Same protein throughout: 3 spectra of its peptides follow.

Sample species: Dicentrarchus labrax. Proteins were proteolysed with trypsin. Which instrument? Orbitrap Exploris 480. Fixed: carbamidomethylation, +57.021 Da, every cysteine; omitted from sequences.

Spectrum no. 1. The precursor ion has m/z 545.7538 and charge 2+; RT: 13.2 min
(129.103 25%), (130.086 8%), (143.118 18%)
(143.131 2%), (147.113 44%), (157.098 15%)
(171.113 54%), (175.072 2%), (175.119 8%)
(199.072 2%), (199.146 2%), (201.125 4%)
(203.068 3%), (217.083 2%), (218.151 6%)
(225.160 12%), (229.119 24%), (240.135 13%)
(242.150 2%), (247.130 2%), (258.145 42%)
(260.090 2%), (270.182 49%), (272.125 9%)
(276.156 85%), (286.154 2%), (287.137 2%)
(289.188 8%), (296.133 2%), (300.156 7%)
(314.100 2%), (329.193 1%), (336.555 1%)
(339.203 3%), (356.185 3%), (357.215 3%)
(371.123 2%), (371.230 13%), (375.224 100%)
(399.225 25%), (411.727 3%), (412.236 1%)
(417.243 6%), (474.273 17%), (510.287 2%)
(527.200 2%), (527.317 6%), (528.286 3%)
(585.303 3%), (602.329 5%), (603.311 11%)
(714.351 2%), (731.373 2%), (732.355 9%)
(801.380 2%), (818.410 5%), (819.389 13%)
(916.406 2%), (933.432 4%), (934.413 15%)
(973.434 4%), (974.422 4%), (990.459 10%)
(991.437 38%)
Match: VGDSEQ[Deamidated]GQAAK
Certainty: 98%
What each peak is: 129.103 a2 | 130.086 y1-17 | 147.113 y1 | 157.098 b2 | 201.125 y2-17 | 218.151 y2 | 260.090 internal-GDS | 272.125 b3 | 289.188 y3 | 417.243 y4 | 474.273 y5 | 603.311 y6 | 714.351 y7-18 | 732.355 y7 | 801.380 y8-18 | 819.389 y8 | 916.406 y9-18 | 934.413 y9 | 973.434 y10-18 | 991.437 y10

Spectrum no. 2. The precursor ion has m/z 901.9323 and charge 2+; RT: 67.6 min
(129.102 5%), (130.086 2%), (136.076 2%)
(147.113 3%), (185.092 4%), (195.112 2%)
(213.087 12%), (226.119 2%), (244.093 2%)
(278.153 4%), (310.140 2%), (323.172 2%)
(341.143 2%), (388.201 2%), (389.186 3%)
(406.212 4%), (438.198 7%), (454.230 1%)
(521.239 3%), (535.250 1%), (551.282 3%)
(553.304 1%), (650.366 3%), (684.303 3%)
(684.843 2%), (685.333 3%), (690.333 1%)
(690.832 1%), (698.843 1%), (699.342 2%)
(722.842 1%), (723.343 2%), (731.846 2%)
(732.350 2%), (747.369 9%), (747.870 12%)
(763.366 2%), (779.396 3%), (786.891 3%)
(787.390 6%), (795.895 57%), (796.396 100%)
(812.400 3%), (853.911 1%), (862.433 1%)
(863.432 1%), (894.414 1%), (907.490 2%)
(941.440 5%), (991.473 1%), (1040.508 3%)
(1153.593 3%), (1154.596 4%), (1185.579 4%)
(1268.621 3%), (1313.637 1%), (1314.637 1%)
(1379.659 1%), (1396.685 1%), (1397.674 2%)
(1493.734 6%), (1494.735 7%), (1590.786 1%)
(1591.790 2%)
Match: PDPPQDLVEKYDQMK
Certainty: 99%
What each peak is: 129.102 y1-18 | 130.086 y1-17 | 136.076 immonium Y | 147.113 y1 | 185.092 a2 | 195.112 internal-PP | 213.087 b2 | 226.119 internal-PQ | 244.093 internal-QD | 278.153 y2 | 310.140 b3 | 323.172 internal-PPQ | 388.201 y3-18 | 389.186 b4-18 | 406.212 y3 | 438.198 internal-DPPQ | 454.230 internal-PQDL | 521.239 y4 | 535.250 b5 | 551.282 b10-18^2 | 684.303 y5 | 690.333 b12-18^2 | 690.832 b12-18^2 13C | 698.843 y11^2 | 699.342 y11^2 13C | 747.369 y12^2 | 747.870 y12^2 13C | 763.366 b7 | 786.891 y13-18^2 | 787.390 y13-17^2 | 795.895 y13^2 | 796.396 y13^2 13C | 812.400 y6 | 862.433 b8 | 863.432 b8 13C | 941.440 y7 | 991.473 b9 | 1040.508 y8 | 1153.593 y9 | 1154.596 y9 13C | 1268.621 y10 | 1379.659 b12-18 | 1396.685 y11 | 1493.734 y12 | 1494.735 y12 13C | 1590.786 y13 | 1591.790 y13 13C

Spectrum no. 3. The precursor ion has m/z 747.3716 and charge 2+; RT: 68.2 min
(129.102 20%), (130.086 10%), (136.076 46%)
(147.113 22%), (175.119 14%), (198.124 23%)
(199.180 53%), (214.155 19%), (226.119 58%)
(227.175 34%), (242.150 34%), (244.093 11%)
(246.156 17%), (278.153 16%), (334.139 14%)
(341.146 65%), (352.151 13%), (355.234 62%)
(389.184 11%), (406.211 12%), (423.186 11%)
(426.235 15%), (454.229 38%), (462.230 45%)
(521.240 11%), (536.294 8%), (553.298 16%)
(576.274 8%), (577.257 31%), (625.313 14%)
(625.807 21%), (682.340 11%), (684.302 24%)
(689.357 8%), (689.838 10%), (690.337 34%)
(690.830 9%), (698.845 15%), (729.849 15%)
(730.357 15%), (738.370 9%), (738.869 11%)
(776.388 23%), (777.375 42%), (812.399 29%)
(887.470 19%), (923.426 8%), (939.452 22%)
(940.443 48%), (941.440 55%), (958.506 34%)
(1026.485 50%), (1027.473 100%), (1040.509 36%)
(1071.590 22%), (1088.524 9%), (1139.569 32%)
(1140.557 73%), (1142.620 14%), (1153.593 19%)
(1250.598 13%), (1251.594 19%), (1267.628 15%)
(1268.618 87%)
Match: PQDLVEKYDQMK
Certainty: 99%
What each peak is: 129.102 y1-18 | 130.086 y1-17 | 136.076 immonium Y | 147.113 y1 | 198.124 a2 | 226.119 b2 | 244.093 internal-QD | 278.153 y2 | 341.146 b3 | 389.184 y3-17 | 406.211 y3 | 426.235 a4 | 454.229 b4 | 521.240 y4 | 553.298 b5 | 625.807 y10-18^2 | 682.340 b6 | 684.302 y5 | 689.838 y11-18^2 | 698.845 y11^2 | 738.370 parent-18^2 | 738.869 parent-18^2 13C | 812.399 y6 | 923.426 y7-18 | 941.440 y7 | 1040.509 y8 | 1088.524 b9 | 1153.593 y9 | 1250.598 y10-18 | 1251.594 y10-17 | 1268.618 y10

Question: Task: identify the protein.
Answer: Apolipoprotein A-II (apoa2, A0A8P4KSP4).

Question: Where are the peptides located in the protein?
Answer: PDPPQDLVEKYDQMK (23-37), PQDLVEKYDQMK (26-37), VGDSEQGQAAK (62-72).

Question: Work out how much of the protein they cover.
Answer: 17% of the protein: 26 of 151 residues.